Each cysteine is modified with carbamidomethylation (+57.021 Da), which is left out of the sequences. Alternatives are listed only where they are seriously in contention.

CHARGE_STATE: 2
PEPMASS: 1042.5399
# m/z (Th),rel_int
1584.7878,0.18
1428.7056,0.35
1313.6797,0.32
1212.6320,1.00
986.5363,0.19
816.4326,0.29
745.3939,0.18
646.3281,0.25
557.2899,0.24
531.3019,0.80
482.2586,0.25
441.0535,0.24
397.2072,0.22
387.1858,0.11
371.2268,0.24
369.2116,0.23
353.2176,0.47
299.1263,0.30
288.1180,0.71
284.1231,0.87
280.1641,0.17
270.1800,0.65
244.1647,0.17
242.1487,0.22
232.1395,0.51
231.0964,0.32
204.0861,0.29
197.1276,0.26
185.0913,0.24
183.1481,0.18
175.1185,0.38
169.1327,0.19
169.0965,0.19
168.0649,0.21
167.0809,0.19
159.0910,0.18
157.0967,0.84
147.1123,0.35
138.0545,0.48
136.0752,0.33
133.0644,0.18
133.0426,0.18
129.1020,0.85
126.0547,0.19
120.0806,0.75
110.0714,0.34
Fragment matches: 175.12 -> y1+; 232.14 -> y2+; 531.30 -> y4+; 646.33 -> y5+; 745.39 -> y6+; 816.43 -> y7+; 986.54 -> y9+; 1212.63 -> y11+; 1313.68 -> y12+; 1428.71 -> y13+; 1584.79 -> y15+; 242.15 -> int GLA; 284.12 -> int PEG; 288.12 -> int TEG; 387.19 -> int TEGV; 397.21 -> int PEGL; 159.09 -> Imm-W
Sequence: RITEGVDTPEGLAVDWIGR
Est. probability: 0.99
Formula: C91H146N26O30
Theoretical neutral mass: 2083.0698 Da
Bond coverage: 11 of 18
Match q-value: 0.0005
Stretches of unproven order: R1-E4, G5-V6, P9-E10, G11-L12, W16-I17

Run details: Biological source: Rattus norvegicus. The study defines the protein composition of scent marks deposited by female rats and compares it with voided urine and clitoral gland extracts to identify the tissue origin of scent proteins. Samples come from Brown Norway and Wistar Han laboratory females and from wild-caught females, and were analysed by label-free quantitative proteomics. Recorded for this sample: method: nanoLC-MS/MS, data-dependent acquisition, label-free. Cleaved with trypsin.